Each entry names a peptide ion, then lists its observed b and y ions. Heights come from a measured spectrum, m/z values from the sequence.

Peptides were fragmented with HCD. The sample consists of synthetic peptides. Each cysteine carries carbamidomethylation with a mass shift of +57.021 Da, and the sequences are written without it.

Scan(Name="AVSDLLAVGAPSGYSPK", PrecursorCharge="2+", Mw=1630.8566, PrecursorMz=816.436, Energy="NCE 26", data=[
    (147.113,0.5,"y1"),
    (171.113,3.3,"b2"),
    (244.166,4.5,"y2"),
    (258.145,0.9,"b3"),
    (331.198,6.3,"y3"),
    (373.172,7.1,"b4"),
    (486.256,14.4,"b5"),
    (494.261,1.0,"y4"),
    (551.282,1.7,"y5"),
    (599.340,18.2,"b6"),
    (670.377,27.3,"b7"),
    (731.383,0.3,"y15²⁺"),
    (735.367,32.5,"y7"),
    (769.445,12.8,"b8"),
    (806.404,19.2,"y8"),
    (826.467,4.9,"b9"),
    (863.426,100.0,"y9"),
    (897.504,4.4,"b10"),
    (962.494,41.6,"y10"),
    (1033.531,49.2,"y11"),
    (1146.615,20.6,"y12"),
    (1259.699,2.5,"y13"),
    (1301.674,0.4,"b14"),
    (1374.726,1.1,"y14"),
    (1388.706,0.3,"b15"),
    (1461.758,1.9,"y15")
])

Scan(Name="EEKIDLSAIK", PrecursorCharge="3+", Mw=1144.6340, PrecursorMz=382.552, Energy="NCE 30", data=[
    (147.113,76.6,"y1"),
    (166.121,1.5,"y3²⁺"),
    (209.637,2.2,"y4²⁺"),
    (260.197,54.1,"y2"),
    (331.234,37.9,"y3"),
    (387.187,1.9,"b3"),
    (418.266,100.0,"y4"),
    (531.350,17.5,"y5"),
    (615.298,7.6,"b5"),
    (646.377,10.4,"y6"),
    (759.461,2.6,"y7")
])

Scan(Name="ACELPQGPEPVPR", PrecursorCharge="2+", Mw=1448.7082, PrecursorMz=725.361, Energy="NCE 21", data=[
    (175.119,0.5,"y1"),
    (232.075,20.3,"b2"),
    (272.172,23.4,"y2"),
    (361.118,34.9,"b3"),
    (468.293,5.7,"y4"),
    (474.202,42.4,"b4"),
    (488.764,17.1,"y9²⁺"),
    (545.306,8.5,"y10²⁺"),
    (571.254,1.6,"b5"),
    (609.828,2.7,"y11²⁺"),
    (689.843,3.4,"y12²⁺"),
    (694.388,7.7,"y6"),
    (699.313,5.8,"b6"),
    (751.410,13.6,"y7"),
    (756.334,4.6,"b7"),
    (879.468,3.6,"y8"),
    (976.521,100.0,"y9"),
    (982.430,4.4,"b9"),
    (1089.605,7.8,"y10"),
    (1178.551,13.6,"b11"),
    (1218.648,8.9,"y11")
])

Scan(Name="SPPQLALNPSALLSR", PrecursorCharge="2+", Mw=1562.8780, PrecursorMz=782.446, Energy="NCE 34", data=[
    (175.119,8.4,"y1"),
    (185.092,52.0,"b2"),
    (262.151,6.8,"y2"),
    (282.145,8.4,"b3"),
    (372.224,0.7,"y7²⁺"),
    (375.235,5.5,"y3"),
    (410.203,21.5,"b4"),
    (488.319,4.6,"y4"),
    (523.287,20.2,"b5"),
    (559.356,3.0,"y5"),
    (594.325,17.3,"b6"),
    (641.878,0.8,"y12²⁺"),
    (646.388,3.6,"y6"),
    (690.404,19.2,"y13²⁺"),
    (707.409,8.7,"b7"),
    (738.930,86.5,"y14²⁺"),
    (743.441,78.7,"y7"),
    (821.452,4.7,"b8"),
    (857.484,52.8,"y8"),
    (970.568,51.1,"y9"),
    (1041.605,69.6,"y10"),
    (1154.689,40.2,"y11"),
    (1282.748,16.6,"y12"),
    (1379.801,100.0,"y13"),
    (1389.774,0.5,"b14")
])

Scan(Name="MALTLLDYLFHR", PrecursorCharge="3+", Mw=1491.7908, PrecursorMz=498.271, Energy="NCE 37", data=[
    (156.593,1.1,"y2²⁺"),
    (175.119,47.1,"y1"),
    (203.085,47.5,"b2"),
    (230.127,2.6,"y3²⁺"),
    (286.669,2.5,"y4²⁺"),
    (312.178,26.3,"y2"),
    (316.169,8.4,"b3"),
    (368.200,6.2,"y5²⁺"),
    (417.217,6.1,"b4"),
    (425.714,5.6,"y6²⁺"),
    (459.246,67.2,"y3"),
    (482.256,5.5,"y7²⁺"),
    (530.301,2.4,"b5"),
    (538.798,3.2,"y8²⁺"),
    (572.330,44.4,"y4"),
    (589.322,3.1,"y9²⁺"),
    (643.385,1.1,"b6"),
    (735.394,80.2,"y5"),
    (758.412,0.9,"b7"),
    (850.421,100.0,"y6"),
    (963.505,70.2,"y7"),
    (1076.589,21.8,"y8"),
    (1177.636,14.9,"y9")
])

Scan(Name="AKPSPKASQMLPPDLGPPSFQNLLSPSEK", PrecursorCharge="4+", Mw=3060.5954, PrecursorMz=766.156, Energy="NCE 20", data=[
    (147.113,3.2,"y1"),
    (200.139,22.3,"b2"),
    (363.187,1.3,"y3"),
    (387.224,1.5,"y7²⁺"),
    (444.245,1.8,"y8²⁺"),
    (460.240,43.3,"y4"),
    (508.275,5.1,"y9²⁺"),
    (513.774,3.3,"b10²⁺"),
    (540.292,4.6,"b16³⁺"),
    (547.272,51.5,"y5"),
    (570.316,38.1,"b11²⁺"),
    (572.643,8.5,"b17³⁺"),
    (581.809,3.4,"y10²⁺"),
    (604.994,3.2,"b18³⁺"),
    (618.842,7.5,"b12²⁺"),
    (625.325,2.2,"y11²⁺"),
    (634.005,2.6,"b19³⁺"),
    (660.356,49.2,"y6"),
    (673.851,1.9,"y12²⁺"),
    (722.378,69.6,"y13²⁺"),
    (724.882,17.7,"b14²⁺"),
    (725.714,4.6,"b21³⁺"),
    (750.888,12.9,"y14²⁺"),
    (763.728,18.4,"b22³⁺"),
    (773.440,12.6,"y7"),
    (781.424,20.4,"b15²⁺"),
    (801.423,30.8,"b23³⁺"),
    (807.430,3.1,"y15²⁺"),
    (809.935,100.0,"b16²⁺"),
    (839.117,5.9,"b24³⁺"),
    (858.461,4.8,"b17²⁺"),
    (868.128,6.1,"b25³⁺"),
    (887.483,23.3,"y8"),
    (906.987,1.7,"b18²⁺"),
    (913.470,3.1,"y17²⁺"),
    (922.477,2.0,"y26³⁺"),
    (950.503,8.9,"b19²⁺"),
    (954.828,10.8,"y27³⁺"),
    (961.997,25.2,"y18²⁺"),
    (997.527,1.6,"y28³⁺"),
    (1015.542,14.0,"y9"),
    (1024.038,6.1,"b20²⁺"),
    (1026.540,2.2,"b10"),
    (1088.067,6.7,"b21²⁺"),
    (1139.624,30.4,"b11"),
    (1145.089,7.3,"b22²⁺"),
    (1162.610,4.4,"y10"),
    (1201.630,4.5,"b23²⁺"),
    (1249.642,4.2,"y11"),
    (1346.695,17.2,"y12"),
    (1443.748,2.4,"y13"),
    (1500.769,1.6,"y14")
])

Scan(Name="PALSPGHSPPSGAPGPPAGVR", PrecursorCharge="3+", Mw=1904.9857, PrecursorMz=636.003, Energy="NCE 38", data=[
    (169.097,53.7,"b2"),
    (175.119,28.6,"y1"),
    (250.153,8.2,"y5²⁺"),
    (282.181,12.8,"b3"),
    (298.679,48.8,"y6²⁺"),
    (369.213,7.1,"b4"),
    (375.716,32.9,"y8²⁺"),
    (471.246,6.6,"b10²⁺"),
    (499.299,33.8,"y5"),
    (580.315,55.4,"y13²⁺"),
    (596.352,26.7,"y6"),
    (653.373,47.5,"y7"),
    (660.346,7.4,"b7"),
    (747.378,23.6,"b8"),
    (750.426,100.0,"y8"),
    (769.397,10.2,"y17²⁺"),
    (878.484,14.3,"y10"),
    (965.516,9.0,"y11"),
    (1062.569,21.1,"y12"),
    (1159.622,26.5,"y13"),
    (1246.654,10.9,"y14")
])

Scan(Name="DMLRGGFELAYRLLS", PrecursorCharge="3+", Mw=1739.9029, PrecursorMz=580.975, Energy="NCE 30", data=[
    (106.050,21.5,"y1"),
    (219.134,8.3,"y2"),
    (247.075,15.0,"b2"),
    (258.634,0.3,"b4²⁺"),
    (287.144,1.0,"b5²⁺"),
    (315.655,1.2,"b6²⁺"),
    (326.195,1.5,"y5²⁺"),
    (332.218,0.8,"y3"),
    (360.159,2.0,"b3"),
    (361.713,4.0,"y6²⁺"),
    (389.189,6.0,"b7²⁺"),
    (418.255,4.0,"y7²⁺"),
    (453.711,22.8,"b8²⁺"),
    (488.319,17.3,"y4"),
    (510.253,7.4,"b9²⁺"),
    (516.260,6.4,"b4"),
    (545.771,1.5,"b10²⁺"),
    (573.281,1.3,"b5"),
    (627.303,0.3,"b11²⁺"),
    (630.303,10.6,"b6"),
    (651.382,93.5,"y5"),
    (691.383,5.2,"y12²⁺"),
    (705.353,35.2,"b12²⁺"),
    (722.420,100.0,"y6"),
    (747.925,33.6,"y13²⁺"),
    (761.895,37.0,"b13²⁺"),
    (777.371,28.3,"b7"),
    (813.445,0.5,"y14²⁺"),
    (818.437,22.1,"b14²⁺"),
    (835.504,27.1,"y7"),
    (906.414,85.4,"b8"),
    (964.546,2.9,"y8"),
    (1019.498,13.0,"b9"),
    (1090.535,3.3,"b10"),
    (1253.598,0.2,"b11")
])

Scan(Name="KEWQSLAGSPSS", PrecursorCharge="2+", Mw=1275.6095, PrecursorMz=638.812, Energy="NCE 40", data=[
    (106.050,18.9,"y1"),
    (193.082,20.4,"y2"),
    (258.145,8.0,"b2"),
    (290.135,100.0,"y3"),
    (377.167,4.0,"y4"),
    (572.283,7.3,"b4"),
    (659.315,11.1,"b5"),
    (772.399,10.4,"b6"),
    (900.457,9.6,"b8"),
    (987.489,5.3,"b9")
])

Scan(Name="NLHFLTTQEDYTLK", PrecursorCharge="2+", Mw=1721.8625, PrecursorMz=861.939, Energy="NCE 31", data=[
    (147.113,97.1,"y1"),
    (228.134,18.3,"b2"),
    (260.197,38.1,"y2"),
    (361.245,29.3,"y3"),
    (365.193,100.0,"b3"),
    (512.262,41.5,"b4"),
    (524.308,16.6,"y4"),
    (600.288,45.4,"b10²⁺"),
    (625.346,16.2,"b5"),
    (639.335,24.9,"y5"),
    (748.375,92.6,"y12²⁺"),
    (997.484,18.6,"y8"),
    (1098.531,56.5,"y9"),
    (1199.569,39.1,"b10"),
    (1211.615,68.6,"y10"),
    (1358.684,50.3,"y11"),
    (1495.743,17.1,"y12")
])

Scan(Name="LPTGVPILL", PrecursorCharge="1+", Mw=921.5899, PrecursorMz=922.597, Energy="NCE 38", data=[
    (211.144,100.0,"b2"),
    (245.186,24.5,"y2"),
    (312.192,7.4,"b3"),
    (369.213,45.9,"b4"),
    (455.323,9.9,"y4"),
    (468.282,19.5,"b5"),
    (565.334,3.9,"b6"),
    (678.419,3.2,"b7")
])

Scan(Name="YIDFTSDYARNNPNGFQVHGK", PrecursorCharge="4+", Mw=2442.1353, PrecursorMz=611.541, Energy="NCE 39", data=[
    (147.113,17.1,"y1"),
    (204.134,38.4,"y2"),
    (258.142,3.8,"y7³⁺"),
    (277.155,22.1,"b2"),
    (341.193,100.0,"y3"),
    (392.182,21.2,"b3"),
    (440.262,23.7,"y4"),
    (492.257,4.6,"y9²⁺"),
    (568.320,11.3,"y5"),
    (684.350,3.7,"y12²⁺"),
    (715.389,8.6,"y6"),
    (719.869,7.0,"y13²⁺"),
    (772.410,22.8,"y7"),
    (801.400,16.4,"y14²⁺"),
    (858.914,7.8,"y15²⁺"),
    (886.453,11.2,"y8"),
    (902.430,20.5,"y16²⁺"),
    (952.954,10.7,"y17²⁺"),
    (983.506,12.5,"y9"),
    (1002.448,3.2,"b17²⁺")
])

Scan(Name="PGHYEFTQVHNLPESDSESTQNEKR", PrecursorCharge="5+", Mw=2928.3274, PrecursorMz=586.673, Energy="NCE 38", data=[
    (155.081,12.1,"b2"),
    (175.119,66.0,"y1"),
    (228.106,6.1,"b4²⁺"),
    (292.140,40.0,"b3"),
    (292.627,22.7,"b5²⁺"),
    (303.214,42.2,"y2"),
    (366.161,8.6,"b6²⁺"),
    (388.206,15.8,"y6²⁺"),
    (399.521,14.7,"b10³⁺"),
    (431.723,38.9,"y7²⁺"),
    (432.257,6.6,"y3"),
    (437.535,26.0,"b11³⁺"),
    (455.204,15.4,"b4"),
    (480.714,6.5,"b8²⁺"),
    (496.244,20.1,"y8²⁺"),
    (530.248,5.9,"b9²⁺"),
    (539.760,30.9,"y9²⁺"),
    (546.299,48.0,"y4"),
    (584.246,26.7,"b5"),
    (597.273,11.8,"y10²⁺"),
    (598.778,31.8,"b10²⁺"),
    (624.289,7.1,"y16³⁺"),
    (640.789,17.6,"y11²⁺"),
    (655.799,100.0,"b11²⁺"),
    (674.358,42.9,"y5"),
    (712.341,38.3,"b12²⁺"),
    (731.315,15.2,"b6"),
    (753.837,10.3,"y13²⁺"),
    (775.406,44.3,"y6"),
    (862.438,65.3,"y7"),
    (960.421,19.2,"b8"),
    (991.480,11.1,"y8"),
    (1059.489,25.6,"b9"),
    (1078.512,10.3,"y9"),
    (1280.571,6.5,"y11")
])

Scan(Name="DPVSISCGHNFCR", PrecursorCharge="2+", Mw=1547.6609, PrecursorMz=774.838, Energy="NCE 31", data=[
    (175.119,7.4,"y1"),
    (213.087,23.2,"b2"),
    (312.155,24.7,"b3"),
    (335.150,6.6,"y2"),
    (399.187,25.0,"b4"),
    (482.218,3.4,"y3"),
    (519.206,11.5,"y8²⁺"),
    (575.748,8.7,"y9²⁺"),
    (596.261,14.2,"y4"),
    (599.304,2.7,"b6"),
    (619.264,34.2,"y10²⁺"),
    (668.798,8.4,"y11²⁺"),
    (717.324,50.0,"y12²⁺"),
    (733.320,11.0,"y5"),
    (790.341,21.5,"y6"),
    (950.372,22.6,"y7"),
    (1037.404,100.0,"y8"),
    (1150.488,30.9,"y9"),
    (1237.520,71.1,"y10"),
    (1336.589,11.4,"y11")
])